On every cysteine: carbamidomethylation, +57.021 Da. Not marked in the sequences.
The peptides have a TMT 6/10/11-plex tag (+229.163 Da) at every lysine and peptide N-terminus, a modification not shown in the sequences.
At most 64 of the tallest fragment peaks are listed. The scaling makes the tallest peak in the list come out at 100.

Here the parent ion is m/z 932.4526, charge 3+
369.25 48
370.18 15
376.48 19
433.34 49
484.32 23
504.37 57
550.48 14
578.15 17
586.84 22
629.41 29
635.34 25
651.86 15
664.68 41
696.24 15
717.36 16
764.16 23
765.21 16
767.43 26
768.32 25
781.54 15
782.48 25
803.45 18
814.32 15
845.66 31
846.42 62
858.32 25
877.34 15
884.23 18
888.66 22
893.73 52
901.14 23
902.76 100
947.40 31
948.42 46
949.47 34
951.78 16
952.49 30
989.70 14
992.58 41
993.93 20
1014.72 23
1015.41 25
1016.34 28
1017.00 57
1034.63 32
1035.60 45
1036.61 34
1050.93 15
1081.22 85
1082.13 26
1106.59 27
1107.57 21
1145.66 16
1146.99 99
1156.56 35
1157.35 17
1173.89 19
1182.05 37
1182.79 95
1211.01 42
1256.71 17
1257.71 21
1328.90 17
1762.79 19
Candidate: GFGAPQHCAM[Oxidation]MEQIVEEMAGK 85% or GFGAPQHCAMM[Oxidation]EQIVEEMAGK 10%
Mods: oxidation on M10
Formula: C113[13C]8H193N29[15N]2O36S4
Mass error: +1.5 ppm
Backbone bonds with an ion: 9 of 20
Taxon: Paratrimastix pyriformis
Fragment assignments under the best match:
369.25 48 n/a
370.18 15 n/a
376.48 19 y1
433.34 49 y2
484.32 23 n/a
504.37 57 y3
550.48 14 n/a
578.15 17 n/a
586.84 22 n/a
629.41 29 n/a
635.34 25 y4
651.86 15 b10^2
664.68 41 n/a
696.24 15 n/a
717.36 16 b11^2
764.16 23 n/a
765.21 16 n/a
767.43 26 n/a
768.32 25 n/a
781.54 15 n/a
782.48 25 n/a
803.45 18 n/a
814.32 15 n/a
845.66 31 b13^2
846.42 62 n/a
858.32 25 n/a
877.34 15 n/a
884.23 18 n/a
888.66 22 n/a
893.73 52 y6 or b14-H2O^2
901.14 23 n/a
902.76 100 b14^2
947.40 31 n/a
948.42 46 n/a
949.47 34 n/a
951.78 16 n/a
952.49 30 n/a
989.70 14 n/a
992.58 41 y7
993.93 20 n/a
1014.72 23 n/a
1015.41 25 n/a
1016.34 28 b16^2
1017.00 57 n/a
1034.63 32 n/a
1035.60 45 n/a
1036.61 34 n/a
1050.93 15 n/a
1081.22 85 b17^2
1082.13 26 n/a
1106.59 27 n/a
1107.57 21 n/a
1145.66 16 n/a
1146.99 99 b18^2
1156.56 35 n/a
1157.35 17 n/a
1173.89 19 n/a
1182.05 37 n/a
1182.79 95 n/a
1211.01 42 b20^2
1256.71 17 n/a
1257.71 21 n/a
1328.90 17 n/a
1762.79 19 n/a

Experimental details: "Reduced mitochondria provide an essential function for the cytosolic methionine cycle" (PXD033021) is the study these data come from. Organism: Paratrimastix pyriformis. The sample: material: cells; tmt channels: differential centrifugation subcellular fractions (LOPIT). Enzymatic digestion was performed using trypsin. Setup: Orbitrap Fusion, CID. MS2 resolution: low (0.5 m/z tolerance).